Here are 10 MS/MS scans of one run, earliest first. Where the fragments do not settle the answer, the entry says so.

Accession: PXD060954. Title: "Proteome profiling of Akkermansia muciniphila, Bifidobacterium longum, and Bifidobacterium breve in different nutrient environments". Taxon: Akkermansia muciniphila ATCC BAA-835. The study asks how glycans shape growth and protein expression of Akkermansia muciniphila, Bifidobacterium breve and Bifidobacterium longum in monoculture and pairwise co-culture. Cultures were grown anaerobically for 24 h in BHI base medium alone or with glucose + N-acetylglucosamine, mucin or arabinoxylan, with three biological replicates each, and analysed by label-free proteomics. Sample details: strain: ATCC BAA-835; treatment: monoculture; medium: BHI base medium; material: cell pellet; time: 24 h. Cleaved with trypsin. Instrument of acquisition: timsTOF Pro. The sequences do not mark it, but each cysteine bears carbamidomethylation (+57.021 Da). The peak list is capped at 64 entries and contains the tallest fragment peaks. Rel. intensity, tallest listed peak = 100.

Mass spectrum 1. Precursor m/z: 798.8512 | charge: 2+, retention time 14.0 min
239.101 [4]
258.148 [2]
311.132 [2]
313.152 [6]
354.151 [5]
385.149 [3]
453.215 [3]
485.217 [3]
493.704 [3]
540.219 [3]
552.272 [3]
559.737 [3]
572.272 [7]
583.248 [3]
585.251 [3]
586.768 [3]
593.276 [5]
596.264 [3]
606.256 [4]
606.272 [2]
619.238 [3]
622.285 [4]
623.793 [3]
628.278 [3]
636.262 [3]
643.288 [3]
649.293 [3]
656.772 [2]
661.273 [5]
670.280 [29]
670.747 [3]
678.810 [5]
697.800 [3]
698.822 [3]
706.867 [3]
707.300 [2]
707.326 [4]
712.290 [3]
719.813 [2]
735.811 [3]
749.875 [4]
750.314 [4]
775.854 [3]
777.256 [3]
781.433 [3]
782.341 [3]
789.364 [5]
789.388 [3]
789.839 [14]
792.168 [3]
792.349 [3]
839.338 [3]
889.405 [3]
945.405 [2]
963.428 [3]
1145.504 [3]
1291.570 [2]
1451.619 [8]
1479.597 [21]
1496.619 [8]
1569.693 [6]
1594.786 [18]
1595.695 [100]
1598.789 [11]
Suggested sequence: not identified

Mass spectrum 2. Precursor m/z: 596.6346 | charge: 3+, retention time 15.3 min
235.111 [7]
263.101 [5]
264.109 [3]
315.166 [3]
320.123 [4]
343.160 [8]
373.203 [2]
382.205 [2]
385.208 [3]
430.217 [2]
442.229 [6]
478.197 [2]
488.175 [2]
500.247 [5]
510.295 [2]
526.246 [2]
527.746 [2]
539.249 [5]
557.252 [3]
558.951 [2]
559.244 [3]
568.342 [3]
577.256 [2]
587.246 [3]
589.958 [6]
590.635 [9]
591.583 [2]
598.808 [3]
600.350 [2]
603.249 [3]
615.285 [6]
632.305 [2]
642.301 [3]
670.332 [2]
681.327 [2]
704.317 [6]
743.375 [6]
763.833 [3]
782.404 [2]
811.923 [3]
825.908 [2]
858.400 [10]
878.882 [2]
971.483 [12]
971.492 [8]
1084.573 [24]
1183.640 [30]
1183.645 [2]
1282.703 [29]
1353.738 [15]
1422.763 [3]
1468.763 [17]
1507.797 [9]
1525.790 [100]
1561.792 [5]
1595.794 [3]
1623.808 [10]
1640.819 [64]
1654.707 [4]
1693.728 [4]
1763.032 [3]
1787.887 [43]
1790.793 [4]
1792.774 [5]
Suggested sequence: unknown
Seems to contain ions of: FDGNAVVIIDKDNNPR (3+, m/z 596.30): b2 263.10, b3 320.12, y5 615.29, y6 743.38, y8 971.49, y9 1084.57, y10 1183.65, y11 1282.70

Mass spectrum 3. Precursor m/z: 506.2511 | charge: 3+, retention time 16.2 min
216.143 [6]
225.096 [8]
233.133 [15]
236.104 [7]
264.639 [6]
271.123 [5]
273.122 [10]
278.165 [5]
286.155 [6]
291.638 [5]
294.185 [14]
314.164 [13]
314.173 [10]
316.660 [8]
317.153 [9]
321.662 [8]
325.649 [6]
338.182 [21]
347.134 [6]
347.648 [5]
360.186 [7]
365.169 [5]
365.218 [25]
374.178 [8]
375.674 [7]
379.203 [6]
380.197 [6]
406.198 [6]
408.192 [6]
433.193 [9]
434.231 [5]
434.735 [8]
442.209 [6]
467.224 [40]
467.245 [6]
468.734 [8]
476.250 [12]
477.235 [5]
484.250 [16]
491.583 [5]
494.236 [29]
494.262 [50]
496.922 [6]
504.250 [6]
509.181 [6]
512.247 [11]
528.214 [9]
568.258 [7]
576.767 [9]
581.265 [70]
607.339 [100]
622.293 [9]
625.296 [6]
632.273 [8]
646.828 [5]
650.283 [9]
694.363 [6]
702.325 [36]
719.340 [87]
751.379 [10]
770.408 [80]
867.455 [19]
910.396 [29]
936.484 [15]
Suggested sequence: unassigned

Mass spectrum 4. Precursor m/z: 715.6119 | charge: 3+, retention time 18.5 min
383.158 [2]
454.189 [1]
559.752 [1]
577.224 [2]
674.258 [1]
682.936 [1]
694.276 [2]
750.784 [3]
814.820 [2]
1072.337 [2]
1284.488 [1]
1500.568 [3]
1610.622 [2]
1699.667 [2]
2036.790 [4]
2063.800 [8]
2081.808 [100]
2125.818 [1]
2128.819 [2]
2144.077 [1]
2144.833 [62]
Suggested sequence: unidentified

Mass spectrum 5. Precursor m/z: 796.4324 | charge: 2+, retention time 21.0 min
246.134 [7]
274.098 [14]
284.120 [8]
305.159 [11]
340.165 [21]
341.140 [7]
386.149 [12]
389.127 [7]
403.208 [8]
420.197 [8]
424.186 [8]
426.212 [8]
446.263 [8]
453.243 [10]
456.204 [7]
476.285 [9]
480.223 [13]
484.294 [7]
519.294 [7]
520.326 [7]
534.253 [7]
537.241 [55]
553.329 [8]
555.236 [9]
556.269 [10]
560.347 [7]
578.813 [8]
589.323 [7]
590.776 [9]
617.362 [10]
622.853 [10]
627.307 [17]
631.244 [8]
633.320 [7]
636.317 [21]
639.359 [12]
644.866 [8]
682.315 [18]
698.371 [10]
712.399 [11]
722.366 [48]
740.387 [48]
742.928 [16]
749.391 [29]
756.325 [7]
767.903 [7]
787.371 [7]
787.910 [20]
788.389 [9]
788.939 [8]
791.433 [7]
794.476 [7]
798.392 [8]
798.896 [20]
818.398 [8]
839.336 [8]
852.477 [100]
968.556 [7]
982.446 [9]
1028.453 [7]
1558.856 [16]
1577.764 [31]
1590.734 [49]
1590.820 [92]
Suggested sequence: none found

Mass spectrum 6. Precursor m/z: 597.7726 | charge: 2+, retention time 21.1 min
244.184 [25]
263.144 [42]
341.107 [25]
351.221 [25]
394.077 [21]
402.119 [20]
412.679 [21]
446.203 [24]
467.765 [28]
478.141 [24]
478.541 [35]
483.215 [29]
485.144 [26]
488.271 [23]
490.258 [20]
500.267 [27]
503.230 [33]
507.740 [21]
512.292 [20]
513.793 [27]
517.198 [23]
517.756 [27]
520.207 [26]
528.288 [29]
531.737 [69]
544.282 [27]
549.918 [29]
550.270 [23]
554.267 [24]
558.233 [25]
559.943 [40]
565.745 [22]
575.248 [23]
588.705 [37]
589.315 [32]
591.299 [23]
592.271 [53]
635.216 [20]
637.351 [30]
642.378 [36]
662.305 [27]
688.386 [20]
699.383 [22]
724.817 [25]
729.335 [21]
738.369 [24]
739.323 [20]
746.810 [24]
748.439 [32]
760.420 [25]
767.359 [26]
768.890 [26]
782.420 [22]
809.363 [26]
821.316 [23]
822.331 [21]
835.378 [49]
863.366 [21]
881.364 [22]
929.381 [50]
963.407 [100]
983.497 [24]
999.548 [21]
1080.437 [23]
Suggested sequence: not identified

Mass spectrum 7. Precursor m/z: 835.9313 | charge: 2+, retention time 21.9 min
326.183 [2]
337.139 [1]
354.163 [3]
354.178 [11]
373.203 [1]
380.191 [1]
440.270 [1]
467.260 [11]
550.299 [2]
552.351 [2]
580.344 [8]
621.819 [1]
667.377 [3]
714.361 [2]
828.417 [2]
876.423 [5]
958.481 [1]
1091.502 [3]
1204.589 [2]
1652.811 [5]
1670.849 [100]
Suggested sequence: unknown

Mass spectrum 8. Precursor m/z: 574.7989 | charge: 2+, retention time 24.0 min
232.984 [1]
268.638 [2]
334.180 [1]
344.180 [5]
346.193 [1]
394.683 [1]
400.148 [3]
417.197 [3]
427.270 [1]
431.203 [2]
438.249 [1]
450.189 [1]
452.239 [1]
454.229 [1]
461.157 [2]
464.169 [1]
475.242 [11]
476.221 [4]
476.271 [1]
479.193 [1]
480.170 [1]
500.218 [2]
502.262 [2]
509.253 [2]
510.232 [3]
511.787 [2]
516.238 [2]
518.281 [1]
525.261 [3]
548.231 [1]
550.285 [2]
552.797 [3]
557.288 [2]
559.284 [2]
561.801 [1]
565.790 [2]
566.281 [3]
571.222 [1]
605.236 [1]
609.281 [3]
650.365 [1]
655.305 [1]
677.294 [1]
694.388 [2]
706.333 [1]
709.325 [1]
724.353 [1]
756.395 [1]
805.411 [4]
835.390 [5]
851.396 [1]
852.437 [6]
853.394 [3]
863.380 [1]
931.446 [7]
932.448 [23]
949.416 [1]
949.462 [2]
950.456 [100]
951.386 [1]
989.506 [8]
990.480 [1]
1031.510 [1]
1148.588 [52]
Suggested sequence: no reliable match

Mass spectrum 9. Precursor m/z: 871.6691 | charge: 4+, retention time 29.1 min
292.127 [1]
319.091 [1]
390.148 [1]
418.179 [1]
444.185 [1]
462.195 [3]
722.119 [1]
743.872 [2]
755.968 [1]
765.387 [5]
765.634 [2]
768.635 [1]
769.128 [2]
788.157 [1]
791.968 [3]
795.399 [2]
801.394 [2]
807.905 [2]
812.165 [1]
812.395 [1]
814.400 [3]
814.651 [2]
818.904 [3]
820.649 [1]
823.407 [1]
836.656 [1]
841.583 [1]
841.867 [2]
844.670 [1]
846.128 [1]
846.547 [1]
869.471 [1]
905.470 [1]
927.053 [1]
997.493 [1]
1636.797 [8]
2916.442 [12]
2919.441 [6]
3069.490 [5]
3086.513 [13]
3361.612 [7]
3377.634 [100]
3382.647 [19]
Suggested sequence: no confident match

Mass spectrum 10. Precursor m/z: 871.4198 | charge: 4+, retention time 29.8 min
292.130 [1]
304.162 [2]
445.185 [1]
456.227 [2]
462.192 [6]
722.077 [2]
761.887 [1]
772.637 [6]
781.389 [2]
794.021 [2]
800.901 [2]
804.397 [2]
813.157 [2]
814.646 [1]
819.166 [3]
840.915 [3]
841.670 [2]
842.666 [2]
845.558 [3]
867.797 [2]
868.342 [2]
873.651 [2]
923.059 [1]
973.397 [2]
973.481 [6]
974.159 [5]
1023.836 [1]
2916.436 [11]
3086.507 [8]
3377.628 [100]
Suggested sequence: unassigned